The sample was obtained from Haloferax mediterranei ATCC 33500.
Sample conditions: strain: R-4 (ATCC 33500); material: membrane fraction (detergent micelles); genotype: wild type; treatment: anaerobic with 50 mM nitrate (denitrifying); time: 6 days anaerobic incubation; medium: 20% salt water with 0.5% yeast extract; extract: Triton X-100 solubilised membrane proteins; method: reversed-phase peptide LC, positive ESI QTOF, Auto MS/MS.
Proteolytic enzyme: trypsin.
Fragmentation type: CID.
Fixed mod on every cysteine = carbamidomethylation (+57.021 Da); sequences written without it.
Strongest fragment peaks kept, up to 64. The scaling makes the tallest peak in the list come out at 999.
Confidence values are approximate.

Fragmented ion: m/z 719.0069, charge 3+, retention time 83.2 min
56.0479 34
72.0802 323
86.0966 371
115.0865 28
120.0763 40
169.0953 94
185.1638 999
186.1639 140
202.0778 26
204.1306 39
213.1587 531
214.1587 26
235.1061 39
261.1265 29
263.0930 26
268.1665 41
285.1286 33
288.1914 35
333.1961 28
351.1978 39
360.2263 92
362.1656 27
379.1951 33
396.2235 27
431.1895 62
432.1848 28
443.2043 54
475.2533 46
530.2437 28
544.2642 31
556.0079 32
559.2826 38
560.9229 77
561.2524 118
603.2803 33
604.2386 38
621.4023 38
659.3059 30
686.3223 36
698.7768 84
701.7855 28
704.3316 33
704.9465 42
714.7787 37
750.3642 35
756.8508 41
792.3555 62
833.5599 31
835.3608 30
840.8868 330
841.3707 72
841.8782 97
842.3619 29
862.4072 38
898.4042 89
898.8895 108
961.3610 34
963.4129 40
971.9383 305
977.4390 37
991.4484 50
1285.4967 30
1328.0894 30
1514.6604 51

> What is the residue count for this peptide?
19 amino acid residues.

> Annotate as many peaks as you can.
204.1306 is y2 | 351.1978 is y3 | 704.3316 is y6 | 862.4072 is y8 | 991.4484 is y9 | 756.8508 is y13^2+ | 792.3555 is y14^2+ | 840.8868 is y15^2+ | 898.4042 is y16^2+ | 971.9383 is y17^2+ | 213.1587 is b2 | 360.2263 is b3 | 475.2533 is b4 | 686.3223 is y6-H2O | 963.4129 is y17-NH3^2+ | 185.1638 is a2 | 169.0953 is int(PA) | 268.1665 is int(PAV) | 396.2235 is int(PAVQ) | 431.1895 is int(FDPA) | 559.2826 is int(PAVQY) | 72.0802 is V immonium | 86.0966 is L/I immonium

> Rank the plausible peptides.
VIFDPAVQYMEASHSEFGK
Confidence: firm

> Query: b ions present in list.
b2, b3 and b4.